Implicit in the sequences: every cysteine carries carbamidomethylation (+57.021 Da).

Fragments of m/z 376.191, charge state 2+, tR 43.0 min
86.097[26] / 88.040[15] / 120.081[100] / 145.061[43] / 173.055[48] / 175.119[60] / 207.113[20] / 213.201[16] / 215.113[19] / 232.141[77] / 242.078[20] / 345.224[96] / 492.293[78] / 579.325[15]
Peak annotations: 175.119 -> y1; 232.141 -> y2; 345.224 -> y3; 492.293 -> y4; 579.325 -> y5; 173.055 -> b2; 215.113 -> y2-NH3; 242.078 -> b3-H2O; 88.040 -> a1; 145.061 -> a2; 86.097 -> L/I immonium; 120.081 -> F immonium
Putative peptide: DGSFLGR
Estimated confidence: 99%
Mods: none
Chemical formula: C32H50N10O11
Matched intensity: 94%
Bond coverage: 5 of 6
Observed mass: 750.367 Da

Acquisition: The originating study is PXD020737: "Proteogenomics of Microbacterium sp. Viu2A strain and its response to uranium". The material is from Microbacterium sp. Recorded for this sample: strain: Viu2A. Protein cleavage by trypsin. What were the spectra measured on? Q Exactive HF.